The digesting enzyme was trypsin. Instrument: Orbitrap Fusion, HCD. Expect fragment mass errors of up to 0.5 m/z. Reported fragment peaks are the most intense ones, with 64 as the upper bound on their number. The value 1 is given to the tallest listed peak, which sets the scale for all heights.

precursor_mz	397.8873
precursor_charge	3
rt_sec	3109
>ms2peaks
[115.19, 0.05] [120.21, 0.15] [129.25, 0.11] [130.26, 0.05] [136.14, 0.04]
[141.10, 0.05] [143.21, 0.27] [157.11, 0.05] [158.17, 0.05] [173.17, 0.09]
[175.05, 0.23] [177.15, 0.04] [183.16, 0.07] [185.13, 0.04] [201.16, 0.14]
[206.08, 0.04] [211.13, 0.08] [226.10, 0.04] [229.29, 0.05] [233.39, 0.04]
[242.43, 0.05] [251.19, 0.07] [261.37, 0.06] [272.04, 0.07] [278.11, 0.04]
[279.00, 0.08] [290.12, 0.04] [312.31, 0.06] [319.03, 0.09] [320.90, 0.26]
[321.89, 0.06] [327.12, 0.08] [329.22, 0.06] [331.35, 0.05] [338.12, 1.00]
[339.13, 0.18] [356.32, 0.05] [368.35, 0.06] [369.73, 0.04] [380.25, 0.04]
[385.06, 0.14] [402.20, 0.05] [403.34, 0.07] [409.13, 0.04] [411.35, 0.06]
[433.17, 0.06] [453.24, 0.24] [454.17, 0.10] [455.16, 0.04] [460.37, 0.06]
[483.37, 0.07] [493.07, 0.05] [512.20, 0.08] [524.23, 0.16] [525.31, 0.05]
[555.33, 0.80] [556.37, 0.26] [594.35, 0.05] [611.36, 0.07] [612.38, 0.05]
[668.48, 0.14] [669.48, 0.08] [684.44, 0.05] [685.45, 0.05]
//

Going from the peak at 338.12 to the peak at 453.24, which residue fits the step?
The gap equals 115.12 and corresponds to aspartate (D), which has a residue mass of 115.03.

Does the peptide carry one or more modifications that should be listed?
No reportable modification.

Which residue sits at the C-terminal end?
Arginine (R).

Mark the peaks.
136.14  immonium Y
157.11  y1-H2O
175.05  y1
278.11  b5++
319.03  y5++
327.12  b3
338.12  y2
433.17  y7++
453.24  y3
454.17  y3 iso1
524.23  y4
525.31  y4 iso1
555.33  b5
556.37  b5 iso1
668.48  b6
669.48  b6 iso1

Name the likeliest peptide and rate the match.
GIRLDIADYR [99%]

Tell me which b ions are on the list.
b3, b5 and b6.

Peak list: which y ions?
y1, y2, y3, y4, y5 and y7.

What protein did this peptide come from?
Branched-chain-amino-acid aminotransferase (ilvE, A0A1P8QTZ3), residues 138 to 147.